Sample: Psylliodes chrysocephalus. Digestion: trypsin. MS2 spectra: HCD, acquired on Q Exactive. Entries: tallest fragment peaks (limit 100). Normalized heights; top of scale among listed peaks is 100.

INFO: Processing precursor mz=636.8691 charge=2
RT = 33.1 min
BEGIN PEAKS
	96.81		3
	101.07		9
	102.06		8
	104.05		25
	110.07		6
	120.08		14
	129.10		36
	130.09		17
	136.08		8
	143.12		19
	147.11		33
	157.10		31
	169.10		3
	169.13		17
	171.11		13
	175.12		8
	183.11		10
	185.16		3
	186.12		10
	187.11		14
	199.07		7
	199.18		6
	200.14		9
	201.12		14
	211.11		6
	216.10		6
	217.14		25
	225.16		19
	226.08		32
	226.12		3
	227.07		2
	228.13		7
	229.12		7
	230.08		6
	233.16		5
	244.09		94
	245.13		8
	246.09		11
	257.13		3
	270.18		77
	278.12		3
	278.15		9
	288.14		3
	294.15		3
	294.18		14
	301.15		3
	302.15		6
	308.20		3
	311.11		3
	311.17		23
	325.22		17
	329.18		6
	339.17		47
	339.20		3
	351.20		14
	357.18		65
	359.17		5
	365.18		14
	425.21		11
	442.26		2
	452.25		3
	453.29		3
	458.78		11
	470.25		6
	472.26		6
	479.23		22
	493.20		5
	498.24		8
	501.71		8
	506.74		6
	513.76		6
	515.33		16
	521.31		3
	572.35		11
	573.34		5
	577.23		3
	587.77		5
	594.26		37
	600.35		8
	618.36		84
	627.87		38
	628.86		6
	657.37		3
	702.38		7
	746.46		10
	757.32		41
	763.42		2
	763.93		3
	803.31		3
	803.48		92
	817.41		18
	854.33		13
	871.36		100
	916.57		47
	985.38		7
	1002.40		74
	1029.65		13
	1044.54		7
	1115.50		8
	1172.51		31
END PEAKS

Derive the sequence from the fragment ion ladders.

At charge 2+, a precursor m/z of 636.8691 gives a neutral mass of 1271.724 Da.

y ions, from the C-terminus, starting at water plus a proton (19.018):
y1 147.11: +128.09 = K
y2 294.18: +147.07 = F
y3 351.20: +57.02 = G
y5 521.31: +170.11 = possibly A + V, or G + L/I (order not shown)
y6 618.36: +97.05 = P
y7 746.46: +128.10 = K
y8 803.48: +57.02 = G
y10 1029.65: +226.17 = perhaps L/I + L/I
Going from the last y ion to the whole peptide (MH+): 243.08 = possibly D + Q, or E + N, or G + W (order not shown)

The b series is read from the N-terminus and starts from a proton (1.007):
b2 244.09: +243.08 = possibly D + Q, or E + N, or G + W (order not shown)
b3 357.18: +113.09 = L/I

Between the cleavages of b 357.18 and y 803.48, by the precursor mass: 113.08 = L/I

Sequence with mass gaps: [gap 243.08]LLGKP[gap 170.11]GFK. L is written for L/I.

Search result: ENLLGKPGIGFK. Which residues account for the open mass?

- EN: calculated 243.086, observed 243.08
- GI: calculated 170.106, observed 170.11
Calculated mass 1271.724 Da; observed 1271.724 Da.

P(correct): 0.99
Peak annotations: a1 at 102.06; F immonium at 120.08; y1-H2O at 129.10; y1-NH3 at 130.09; internal LG-CO at 143.12; y1 at 147.11; internal LG at 171.11; internal GK at 186.12; internal NL-CO at 200.14; a2 at 216.10; b2-H2O at 226.08; b2-NH3 at 227.07; internal NL at 228.13; b2 at 244.09; y2 at 294.18; a3 at 329.18; b3-H2O at 339.17; y3 at 351.20; b3 at 357.18; b4-H2O at 452.25; y9++ at 458.78; internal PGIGF at 472.26; y10++ at 515.33; y5 at 521.31; y11++ at 572.35; y6 at 618.36; p-H2O++ at 627.87; y7 at 746.46; y8 at 803.48; y10 at 1029.65
Further peaks fit a co-eluting peptide: VGLMNYDNSMK, charge 2, m/z 636.29; its peaks: b2 at 157.10; b3 at 270.18; y2 at 278.15; y3 at 365.18; y4 at 479.23; y5 at 594.26; y6 at 757.32; y7 at 871.36; y8 at 1002.40; y10 at 1172.51